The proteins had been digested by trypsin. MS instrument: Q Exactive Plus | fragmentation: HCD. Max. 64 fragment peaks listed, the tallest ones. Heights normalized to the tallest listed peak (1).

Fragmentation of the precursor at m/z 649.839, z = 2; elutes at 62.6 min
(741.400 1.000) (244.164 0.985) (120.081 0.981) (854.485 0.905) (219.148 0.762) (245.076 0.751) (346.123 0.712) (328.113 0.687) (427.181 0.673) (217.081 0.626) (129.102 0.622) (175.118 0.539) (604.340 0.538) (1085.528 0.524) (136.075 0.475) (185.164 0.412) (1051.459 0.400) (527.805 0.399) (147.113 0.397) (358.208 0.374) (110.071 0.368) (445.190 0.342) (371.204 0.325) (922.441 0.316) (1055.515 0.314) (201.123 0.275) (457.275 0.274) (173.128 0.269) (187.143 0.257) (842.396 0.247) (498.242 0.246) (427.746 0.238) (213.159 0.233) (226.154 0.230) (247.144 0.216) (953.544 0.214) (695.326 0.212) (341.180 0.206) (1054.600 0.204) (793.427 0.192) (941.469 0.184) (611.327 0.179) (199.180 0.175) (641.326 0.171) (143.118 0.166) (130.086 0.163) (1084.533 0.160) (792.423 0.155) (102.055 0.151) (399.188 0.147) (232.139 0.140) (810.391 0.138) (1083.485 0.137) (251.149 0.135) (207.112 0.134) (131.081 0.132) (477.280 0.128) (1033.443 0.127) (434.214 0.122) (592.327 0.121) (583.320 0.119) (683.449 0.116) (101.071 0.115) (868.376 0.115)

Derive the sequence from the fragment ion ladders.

Precursor m/z = 649.839, charge = 2+, neutral mass = 1297.663 Da.

The y ions, taken from the C-terminus, build up from water plus a proton (19.018):
y1 147.113: +128.095 = K
y2 244.164: +97.051 = P
y3 358.208: +114.044 = N
y4 457.275: +99.067 = V
y5 604.340: +147.065 = F
y6 741.400: +137.060 = H
y7 854.485: +113.085 = L/I
y8 953.544: +99.059 = V
y9 1054.600: +101.056 = T
Step from the last y ion to MH+: 244.07 = a gap (could be D + E, or M(+15.99) + P, in either order)

b ladder from the N-terminus, baseline proton = 1.007:
b2 245.076: +244.069 = a gap (could be D + E, or M(+15.99) + P, in either order)
b3 346.123: +101.047 = T
b4 445.190: +99.067 = V
b6 695.326: +250.136 = a gap (could be H + L/I, in either order)
b7 842.396: +147.070 = F
b8 941.469: +99.073 = V
b9 1055.515: +114.046 = N
Mass difference, last b ion to MH+ minus H2O: 225.15 = a gap (could be K + P, in either order)

The steps fix [gap 244.069]TVLHFVNPK, where a mass stands for residues that they leave open. L stands for leucine or isoleucine, which have the same mass.

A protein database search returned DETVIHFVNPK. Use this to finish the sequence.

244.069 Da is DE, whose residues add up to 244.070.
Total: 1297.667 Da calculated, 1297.663 Da from the precursor.

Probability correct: 99%
What each peak is: E immonium 102.055 | H immonium 110.071 | F immonium 120.081 | y1-H2O 129.102 | y1-NH3 130.086 | y1 147.113 | internal TV-CO 173.128 | internal VI-CO 185.164 | internal TV 201.123 | internal VI 213.159 | a2 217.081 | internal FV-CO 219.148 | y2-H2O 226.154 | y2 244.164 | b2 245.076 | internal FV 247.144 | internal IH 251.149 | b3-H2O 328.113 | y3-NH3 341.180 | b3 346.123 | y3 358.208 | y6++ 371.204 | b4-H2O 427.181 | y7++ 427.746 | b4 445.190 | y4 457.275 | y8++ 477.280 | internal HFVN 498.242 | y9++ 527.805 | y10-H2O++ 583.320 | y10++ 592.327 | y5 604.340 | p-NH3++ 641.326 | b6 695.326 | y6 741.400 | b7 842.396 | y7 854.485 | b8 941.469 | y8 953.544 | y9 1054.600 | b9 1055.515